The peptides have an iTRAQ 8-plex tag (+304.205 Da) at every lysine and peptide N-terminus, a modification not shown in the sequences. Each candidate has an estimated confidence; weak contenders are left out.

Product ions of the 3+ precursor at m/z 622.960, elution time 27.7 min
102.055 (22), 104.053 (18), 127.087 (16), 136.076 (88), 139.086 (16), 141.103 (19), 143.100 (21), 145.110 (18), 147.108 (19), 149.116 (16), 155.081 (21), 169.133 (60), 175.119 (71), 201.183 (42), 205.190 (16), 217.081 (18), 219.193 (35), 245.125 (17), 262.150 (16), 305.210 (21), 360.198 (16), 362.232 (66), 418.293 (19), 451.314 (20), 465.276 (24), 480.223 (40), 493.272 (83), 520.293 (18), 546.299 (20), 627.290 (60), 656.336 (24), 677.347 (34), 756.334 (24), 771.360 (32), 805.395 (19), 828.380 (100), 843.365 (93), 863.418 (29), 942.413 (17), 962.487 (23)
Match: GMYDGPVSEFSMSR
Estimated probability: 99%
Modified residues: only the fixed ones
Molecular formula: C73[13C]7H123N20[15N]O26S2
Monoisotopic mass: 1865.8595 Da
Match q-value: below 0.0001
Matched peaks: imm. E (102.055); imm. M (104.053); int GP-CO (127.087); imm. Y (136.076); int GP (155.081); y1 (175.119); int SE (217.081); y2-NH3 (245.125); y2 (262.150); tag ion (305.210); b1 (362.232); a2 (465.276); y4 (480.223); b2 (493.272); y5 (627.290); b3 (656.336); y6 (756.334); b4 (771.360); b5 (828.380); y7 (843.365)
Likely co-fragmented peptide: GWEEGVVQMSVGQR/3 at m/z 622.65, with y3 (360.198); y5 (546.299); y7 (805.395); b5 (863.418); b6 (962.487)

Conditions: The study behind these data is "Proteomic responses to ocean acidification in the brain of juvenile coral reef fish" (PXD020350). This sample is of Acanthochromis polyacanthus origin. Sample conditions: material: whole brain; time: juvenile, 5 weeks old; extract: protein, tryptic peptides, SCX fractionated; mixed channels: control and elevated CO2 (short-term, long-term, inter-generational) for sensitive and tolerant parental phenotypes. Enzymatic digestion was performed using trypsin. Spectra from Q Exactive HF.